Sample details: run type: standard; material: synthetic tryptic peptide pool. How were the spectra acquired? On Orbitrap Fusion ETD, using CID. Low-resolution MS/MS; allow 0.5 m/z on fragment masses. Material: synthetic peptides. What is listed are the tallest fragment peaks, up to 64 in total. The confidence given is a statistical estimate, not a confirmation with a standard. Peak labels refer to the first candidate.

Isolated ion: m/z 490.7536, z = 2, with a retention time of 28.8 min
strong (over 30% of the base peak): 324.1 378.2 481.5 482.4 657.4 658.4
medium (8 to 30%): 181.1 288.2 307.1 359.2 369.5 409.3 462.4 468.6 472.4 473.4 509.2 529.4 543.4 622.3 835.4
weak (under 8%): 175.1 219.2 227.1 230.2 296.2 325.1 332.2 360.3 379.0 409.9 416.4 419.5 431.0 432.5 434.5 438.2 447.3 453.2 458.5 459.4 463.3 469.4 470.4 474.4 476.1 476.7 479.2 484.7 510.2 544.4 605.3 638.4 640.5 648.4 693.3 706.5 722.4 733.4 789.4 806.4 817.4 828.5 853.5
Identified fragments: 175.1 y1, 288.2 y2, 296.2 a2, 307.1 b2-17, 324.1 b2, 359.2 y3, 360.3 y3 13C, 409.3 y7^2, 438.2 b3, 472.4 y4, 481.5 p-18^2, 509.2 b4, 510.2 b4 13C, 543.4 y5, 544.4 y5 13C, 605.3 b5-17, 622.3 b5, 640.5 y6-17, 657.4 y6, 658.4 y6 13C, 693.3 b6, 789.4 b7-17, 806.4 b7, 817.4 y7
Best candidate: YC[+57.0215]NALALR
Estimated confidence: 99%
Modified residues: carbamidomethylation on C2 | Calculated monoisotopic mass: 979.4909 Da | Intensity explained: 55% | Bonds covered: 7 of 7 | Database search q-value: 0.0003 | Measured neutral mass: 979.493 Da | Cleavage: one end was not made by the enzyme | Order taken from the database: none